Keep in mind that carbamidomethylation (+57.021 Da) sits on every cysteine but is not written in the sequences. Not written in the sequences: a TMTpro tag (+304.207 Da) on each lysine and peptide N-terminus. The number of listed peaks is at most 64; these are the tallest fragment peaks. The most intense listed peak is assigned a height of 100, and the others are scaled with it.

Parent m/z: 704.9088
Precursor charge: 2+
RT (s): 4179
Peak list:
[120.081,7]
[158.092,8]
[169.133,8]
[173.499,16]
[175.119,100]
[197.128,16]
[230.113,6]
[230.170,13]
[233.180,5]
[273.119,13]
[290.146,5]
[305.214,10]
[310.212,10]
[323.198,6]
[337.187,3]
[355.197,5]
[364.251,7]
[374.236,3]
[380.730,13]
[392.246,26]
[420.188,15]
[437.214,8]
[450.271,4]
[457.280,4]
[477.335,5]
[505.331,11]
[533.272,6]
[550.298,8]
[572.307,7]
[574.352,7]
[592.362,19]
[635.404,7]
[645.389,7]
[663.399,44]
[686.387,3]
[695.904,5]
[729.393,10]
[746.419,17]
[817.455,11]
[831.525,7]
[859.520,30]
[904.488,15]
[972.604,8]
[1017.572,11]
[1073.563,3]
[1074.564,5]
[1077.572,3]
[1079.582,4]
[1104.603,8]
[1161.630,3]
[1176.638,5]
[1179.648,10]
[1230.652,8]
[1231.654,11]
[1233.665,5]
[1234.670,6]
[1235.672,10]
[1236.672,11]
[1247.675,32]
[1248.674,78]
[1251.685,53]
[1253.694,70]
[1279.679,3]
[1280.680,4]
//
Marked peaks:
y1 175.119
y2 290.146
y3 437.214
y4 550.298
y6 746.419
y7 817.455
y8 904.488
y9 1017.572
b1 392.246
b2 505.331
b3 592.362
b4 663.399
b6 859.520
b7 972.604
y1-17 158.092
y2-17 273.119
y3-17 420.188
y4-17 533.272
y6-17 729.393
b3-18 574.352
b4-18 645.389
a1 364.251
a2 477.335
a4 635.404
a6 831.525
prec-18^2+ 695.904
PV-28 internal 169.133
PV internal 197.128
PVI internal 310.212
SAPV internal 355.197
PVIF internal 457.280
PVIFD internal 572.307
imm(F) 120.081
tag ion 305.214
Best candidate: SISAPVIFDR
Conf.: secure, 99%
Alternatives: nothing close
PTMs: only the fixed ones
Elemental formula: C58[13C]7H106N14[15N]2O18
Calculated mass: 1407.8047 Da
Explained intensity: 54%
Backbone bonds with an ion: 8 of 9
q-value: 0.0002
Residues whose order the peaks leave open: P5-V6

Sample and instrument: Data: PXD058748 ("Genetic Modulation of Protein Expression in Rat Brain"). This sample is of Rattus norvegicus origin. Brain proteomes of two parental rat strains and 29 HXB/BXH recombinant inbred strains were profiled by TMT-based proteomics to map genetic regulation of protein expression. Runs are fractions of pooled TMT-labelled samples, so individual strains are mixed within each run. Recorded for this sample: material: whole brain. Peptides were generated by digestion with trypsin. Instrument = Orbitrap Fusion; fragmentation = HCD.